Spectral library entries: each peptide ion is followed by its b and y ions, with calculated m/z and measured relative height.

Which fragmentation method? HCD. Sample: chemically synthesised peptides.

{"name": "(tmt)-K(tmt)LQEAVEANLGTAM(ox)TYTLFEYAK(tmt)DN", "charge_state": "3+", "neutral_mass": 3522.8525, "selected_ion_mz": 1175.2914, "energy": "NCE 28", "peakList": [[479.3103, 3, "b4++"], [514.8289, 3, "b5++"], [564.3631, 16, "b6++"], [587.4281, 3, "b1"], [605.3456, 26, "y3"], [628.8843, 29, "b7++"], [664.4030, 32, "b8++"], [676.3827, 32, "y4"], [721.4244, 94, "b9++"], [777.9664, 100, "b10++"], [806.4772, 48, "b11++"], [839.4460, 39, "y5"], [857.0010, 61, "b12++"], [892.5195, 48, "b13++"], [966.0372, 52, "b14++"], [968.4886, 45, "y6"], [985.4744, 3, "y15++"], [1016.5611, 45, "b15++"], [1028.6505, 6, "b5"], [1042.0164, 6, "y16++"], [1098.0928, 32, "b16++"], [1115.5570, 81, "y7"], [1127.7189, 13, "b6"], [1148.6166, 45, "b17++"], [1205.1586, 26, "b18++"], [1228.6411, 35, "y8"], [1256.7615, 13, "b7"], [1278.6929, 13, "b19++"], [1327.7986, 13, "b8"], [1329.6888, 42, "y9"], [1343.2141, 13, "b20++"], [1441.8416, 13, "b9"], [1492.7521, 16, "y10"], [1554.9255, 13, "b10"], [1593.7998, 10, "y11"], [1611.9470, 6, "b11"], [1712.9948, 3, "b12"], [1740.8352, 3, "y12"]]}

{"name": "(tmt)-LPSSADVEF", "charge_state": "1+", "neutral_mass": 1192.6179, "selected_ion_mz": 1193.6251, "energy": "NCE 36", "peakList": [[295.1288, 1, "y2"], [343.2543, 100, "b1"], [440.3070, 7, "b2"], [527.3391, 12, "b3"], [614.3711, 14, "b4"], [685.4082, 6, "b5"], [800.4351, 55, "b6"], [851.3781, 3, "y8"], [899.5035, 5, "b7"], [1028.5461, 4, "b8"]]}

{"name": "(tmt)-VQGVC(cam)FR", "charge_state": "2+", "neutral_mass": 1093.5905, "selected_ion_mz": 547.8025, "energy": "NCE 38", "peakList": [[175.1190, 100, "y1"], [322.1874, 18, "y2"], [329.2386, 50, "b1"], [457.2972, 28, "b2"], [482.2180, 8, "y3"], [514.3187, 71, "b3"], [581.2864, 8, "y4"], [613.3871, 88, "b4"], [638.3079, 34, "y5"], [766.3665, 62, "y6"], [773.4177, 43, "b5"]]}

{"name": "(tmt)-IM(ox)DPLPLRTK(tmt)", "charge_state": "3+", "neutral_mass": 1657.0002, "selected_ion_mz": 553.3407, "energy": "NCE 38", "peakList": [[343.2543, 3, "b1"], [376.2757, 2, "y1"], [422.2843, 5, "y5++"], [477.3234, 3, "y2"], [527.3527, 100, "y7++"], [605.3166, 9, "b3"], [843.5613, 1, "y5"]]}

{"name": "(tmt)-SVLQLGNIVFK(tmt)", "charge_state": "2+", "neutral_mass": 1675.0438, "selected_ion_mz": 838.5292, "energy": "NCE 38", "peakList": [[317.2022, 81, "b1"], [376.2757, 76, "y1"], [416.2707, 100, "b2"], [523.3442, 81, "y2"], [529.3547, 71, "b3"], [622.4125, 43, "y3"], [657.4133, 77, "b4"], [735.4966, 12, "y4"], [770.4974, 26, "b5"], [827.5188, 13, "b6"], [849.5396, 8, "y5"], [906.5610, 33, "y6"], [941.5618, 28, "b7"], [1019.6451, 17, "y7"], [1054.6458, 17, "b8"], [1147.7036, 10, "y8"], [1153.7142, 11, "b9"], [1260.7877, 7, "y9"], [1300.7826, 3, "b10"], [1359.8561, 2, "y10"]]}

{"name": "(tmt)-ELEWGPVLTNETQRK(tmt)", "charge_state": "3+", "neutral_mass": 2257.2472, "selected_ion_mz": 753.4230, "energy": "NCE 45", "peakList": [[266.6920, 2, "y2++"], [359.2128, 100, "b1"], [376.2757, 56, "y1"], [381.2452, 4, "y4++"], [472.2969, 45, "b2"], [532.3768, 2, "y2"], [601.3395, 84, "b3"], [660.4354, 4, "y3"], [707.9144, 2, "y10++"], [736.4252, 5, "y11++"], [761.4831, 7, "y4"], [787.4188, 20, "b4"], [829.4648, 3, "y12++"], [844.4402, 70, "b5"], [890.5257, 3, "y5"], [941.4930, 7, "b6"], [1004.5686, 9, "y6"], [1040.5614, 10, "b7"], [1105.6163, 12, "y7"], [1218.7003, 7, "y8"], [1414.8215, 6, "y10"], [1471.8430, 7, "y11"]]}

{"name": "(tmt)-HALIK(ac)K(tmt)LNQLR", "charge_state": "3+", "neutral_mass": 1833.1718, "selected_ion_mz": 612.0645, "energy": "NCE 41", "peakList": [[175.1190, 100, "y1"], [288.2030, 10, "y2"], [367.2291, 72, "b1"], [416.2616, 9, "y3"], [438.2662, 79, "b2"], [530.3045, 13, "y4"], [551.3503, 62, "b3"], [585.8796, 9, "y7++"], [596.4025, 23, "b6++"], [642.4217, 12, "y8++"], [652.9446, 9, "b7++"], [664.4344, 24, "b4"], [698.9637, 9, "y9++"], [709.9660, 14, "b8++"], [734.4822, 30, "y10++"], [773.9953, 13, "b9++"], [830.5374, 14, "b10++"], [834.5399, 8, "b5"], [1000.6465, 13, "y6"], [1170.7520, 9, "y7"], [1283.8361, 9, "y8"]]}

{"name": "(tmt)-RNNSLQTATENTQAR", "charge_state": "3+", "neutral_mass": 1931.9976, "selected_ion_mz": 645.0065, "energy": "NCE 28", "peakList": [[175.1190, 26, "y1"], [246.1561, 7, "y2"], [250.6608, 7, "b2++"], [307.6822, 12, "b3++"], [351.1982, 15, "b4++"], [374.2146, 5, "y3"], [407.7403, 36, "b5++"], [410.2014, 9, "y7++"], [471.7696, 88, "b6++"], [475.2623, 10, "y4"], [496.2438, 4, "y9++"], [522.2934, 67, "b7++"], [557.8120, 100, "b8++"], [560.2731, 8, "y10++"], [589.3052, 38, "y5"], [608.3358, 46, "b9++"], [672.8571, 58, "b10++"], [718.3478, 19, "y6"], [729.8785, 20, "b11++"], [780.4024, 9, "b12++"], [814.4733, 6, "b5"], [819.3955, 41, "y7"], [844.4317, 16, "b13++"], [879.9503, 18, "b14++"], [890.4326, 33, "y8"], [942.5319, 9, "b6"], [991.4803, 22, "y9"], [1119.5389, 10, "y10"]]}

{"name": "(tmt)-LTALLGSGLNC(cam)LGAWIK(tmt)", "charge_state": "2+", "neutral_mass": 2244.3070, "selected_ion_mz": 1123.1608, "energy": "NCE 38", "peakList": [[343.2543, 42, "b1"], [376.2757, 73, "y1"], [444.3019, 47, "b2"], [489.3598, 41, "y2"], [515.3391, 90, "b3"], [628.4232, 100, "b4"], [675.4391, 45, "y3"], [741.5072, 52, "b5"], [746.4763, 17, "y4"], [798.5287, 24, "b6"], [803.4977, 39, "y5"], [885.5607, 16, "b7"], [916.5817, 13, "y6"], [942.5822, 19, "b8"], [1055.6663, 14, "b9"], [1076.6124, 12, "y7"], [1169.7091, 14, "b10"], [1190.6553, 13, "y8"], [1303.7394, 3, "y9"], [1329.7397, 9, "b11"], [1360.7609, 9, "y10"], [1442.8239, 5, "b12"], [1447.7928, 7, "y11"], [1499.8453, 9, "b13"], [1504.8143, 21, "y12"], [1570.8824, 10, "b14"], [1617.8984, 10, "y13"], [1730.9824, 4, "y14"], [1756.9618, 2, "b15"], [1802.0197, 3, "y15"], [1870.0458, 1, "b16"], [1903.0673, 3, "y16"]]}

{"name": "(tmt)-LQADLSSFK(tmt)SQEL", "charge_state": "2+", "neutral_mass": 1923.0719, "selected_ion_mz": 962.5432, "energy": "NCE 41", "peakList": [[132.1019, 2, "y1"], [343.2543, 85, "b1"], [471.3128, 65, "b2"], [542.3500, 15, "b3"], [657.3769, 100, "b4"], [724.9293, 8, "b9++"], [768.4453, 5, "b10++"], [770.4610, 19, "b5"], [832.4746, 3, "b11++"], [833.4930, 15, "y5"], [857.4930, 18, "b6"], [944.5250, 9, "b7"], [980.5614, 7, "y6"], [1067.5934, 7, "y7"], [1091.5934, 5, "b8"], [1154.6255, 6, "y8"], [1267.7096, 5, "y9"]]}

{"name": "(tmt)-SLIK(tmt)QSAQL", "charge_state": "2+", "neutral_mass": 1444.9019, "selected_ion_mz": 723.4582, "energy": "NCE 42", "peakList": [[132.1019, 4, "y1"], [260.1605, 5, "y2"], [317.2022, 85, "b1"], [331.1976, 2, "y3"], [430.2863, 100, "b2"], [450.8178, 40, "b4++"], [514.8470, 48, "b5++"], [543.3704, 63, "b3"], [558.3631, 71, "b6++"], [593.8817, 35, "b7++"], [657.9109, 20, "b8++"], [900.6282, 4, "b4"], [903.5461, 17, "y6"], [1016.6302, 7, "y7"], [1115.7189, 3, "b6"], [1129.7142, 5, "y8"], [1186.7560, 1, "b7"]]}

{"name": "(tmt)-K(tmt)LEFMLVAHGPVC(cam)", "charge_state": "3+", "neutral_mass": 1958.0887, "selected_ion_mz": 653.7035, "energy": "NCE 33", "peakList": [[179.0485, 24, "y1"], [278.1169, 8, "y2"], [294.2177, 2, "b1++"], [350.7597, 3, "b2++"], [375.1697, 28, "y3"], [415.2810, 17, "b3++"], [432.1911, 36, "y4"], [488.8152, 8, "b4++"], [554.3354, 28, "b5++"], [569.2501, 14, "y5"], [587.4281, 2, "b1"], [610.8775, 63, "b6++"], [640.2872, 3, "y6"], [660.4117, 77, "b7++"], [695.9302, 100, "b8++"], [739.3556, 2, "y7"], [764.4597, 14, "b9++"], [792.9705, 23, "b10++"], [829.5547, 2, "b3"], [852.4396, 3, "y8"], [891.0311, 2, "b12++"], [983.4801, 2, "y9"], [1107.6637, 3, "b5"], [1130.5486, 1, "y10"], [1220.7477, 5, "b6"], [1319.8162, 7, "b7"], [1390.8533, 12, "b8"]]}

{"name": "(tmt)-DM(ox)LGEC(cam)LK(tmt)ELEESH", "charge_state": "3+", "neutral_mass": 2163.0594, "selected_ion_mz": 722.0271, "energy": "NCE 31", "peakList": [[156.0768, 100, "y1"], [243.1088, 36, "y2"], [345.1971, 6, "b1"], [372.1514, 11, "y3"], [492.2325, 2, "b2"], [501.1940, 6, "y4"], [550.7929, 2, "y7++"], [605.3166, 3, "b3"], [607.3349, 2, "y8++"], [614.2780, 5, "y5"], [662.3381, 3, "b4"], [687.3503, 5, "y9++"], [711.3802, 14, "b8++"], [743.3206, 2, "y6"], [775.9016, 16, "b9++"], [791.3807, 5, "b5"], [832.4436, 13, "b10++"], [896.9649, 19, "b11++"], [961.4862, 22, "b12++"], [1005.0022, 25, "b13++"], [1100.5785, 2, "y7"]]}

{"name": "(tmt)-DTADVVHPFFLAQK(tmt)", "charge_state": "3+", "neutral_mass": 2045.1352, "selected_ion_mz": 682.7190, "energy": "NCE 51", "peakList": [[345.1971, 11, "b1"], [376.2757, 10, "y1"], [446.2448, 8, "b2"], [504.3343, 5, "y2"], [517.2819, 8, "b3"], [575.3714, 7, "y3"], [632.3089, 100, "b4"], [688.4555, 2, "y4"], [731.3773, 17, "b5"], [830.4457, 5, "b6"], [835.5239, 1, "y5"]]}